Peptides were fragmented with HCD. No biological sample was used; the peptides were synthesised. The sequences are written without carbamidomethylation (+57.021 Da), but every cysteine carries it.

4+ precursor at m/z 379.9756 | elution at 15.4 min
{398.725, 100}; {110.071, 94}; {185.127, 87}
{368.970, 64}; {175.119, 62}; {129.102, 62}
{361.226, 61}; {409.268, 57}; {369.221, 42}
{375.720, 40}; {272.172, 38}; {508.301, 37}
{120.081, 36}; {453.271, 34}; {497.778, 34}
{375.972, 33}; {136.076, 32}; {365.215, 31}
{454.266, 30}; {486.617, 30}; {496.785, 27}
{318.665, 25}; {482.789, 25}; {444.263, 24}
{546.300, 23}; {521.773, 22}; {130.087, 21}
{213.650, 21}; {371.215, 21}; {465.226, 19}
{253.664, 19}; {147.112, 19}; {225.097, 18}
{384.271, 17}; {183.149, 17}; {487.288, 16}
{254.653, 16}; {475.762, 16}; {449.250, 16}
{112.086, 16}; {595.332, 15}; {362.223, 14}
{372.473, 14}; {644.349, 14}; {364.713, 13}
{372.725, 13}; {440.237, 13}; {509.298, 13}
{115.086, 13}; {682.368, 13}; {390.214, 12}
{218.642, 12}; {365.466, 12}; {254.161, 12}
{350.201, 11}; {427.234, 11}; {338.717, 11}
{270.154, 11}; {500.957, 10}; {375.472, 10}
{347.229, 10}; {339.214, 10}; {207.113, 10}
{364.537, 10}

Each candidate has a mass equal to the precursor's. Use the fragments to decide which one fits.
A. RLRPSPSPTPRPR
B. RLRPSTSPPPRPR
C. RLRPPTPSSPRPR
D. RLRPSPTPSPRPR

It's C: RLRPPTPSSPRPR.

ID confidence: near certain
Assigned peaks:
  175.119 y1
  272.172 y2
  350.201 y6²⁺
  398.725 y7²⁺
  449.250 y8²⁺
  497.778 y9²⁺
  546.300 y10²⁺
  364.537 y10³⁺
  454.266 y12³⁺
  213.650 b3²⁺
  361.226 b6²⁺
  453.271 b8²⁺
  496.785 b9²⁺
  254.161 y2-H2O
  508.301 y4-NH3
  254.653 y4-NH3²⁺
  595.332 y5-NH3
  682.368 y6-NH3
  390.214 y7-NH3²⁺
  409.268 b3-NH3
  253.664 b4-NH3²⁺
  444.263 b8-H2O²⁺
  375.472 p-H2O⁴⁺
  375.720 p-NH3⁴⁺
  112.086 immonium R-NH3
  375.972 p-NH3⁴⁺ M+1